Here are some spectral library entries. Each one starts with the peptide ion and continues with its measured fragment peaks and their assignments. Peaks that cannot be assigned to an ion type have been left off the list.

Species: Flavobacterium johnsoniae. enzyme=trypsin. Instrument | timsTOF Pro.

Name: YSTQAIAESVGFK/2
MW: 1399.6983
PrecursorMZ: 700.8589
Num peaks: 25
233.091 9 b2-H2O+
251.099 16 b2+
334.142 9 b3-H2O+
351.200 22 y3+
425.742 9 y8++
450.273 7 y4+
463.180 6 b4-NH3+
516.278 8 y10-H2O++
534.220 10 b5-NH3+
551.245 40 b5+
575.819 11 y11++
610.322 12 y12-H2O++
648.330 6 y6-H2O+
664.321 9 b6+
666.343 6 y6+
691.840 11 p-H2O++
735.362 9 b7+
737.386 43 y7+
850.460 40 y8+
921.500 100 y9+
933.424 11 b9-H2O+
1049.568 16 y10+
1050.517 12 b10+
1220.636 8 y12-NH3+
1237.641 22 y12+
Confidence: 99%

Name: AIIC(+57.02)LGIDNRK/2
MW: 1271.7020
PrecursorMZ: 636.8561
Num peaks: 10
303.212 7 y2+
458.238 14 b4+
488.259 12 y8++
544.801 14 y9++
628.346 13 b6+
702.385 31 y6+
815.485 13 y7+
975.501 37 y8+
1088.589 2 y9+
1272.712 100 p+
Confidence: 99%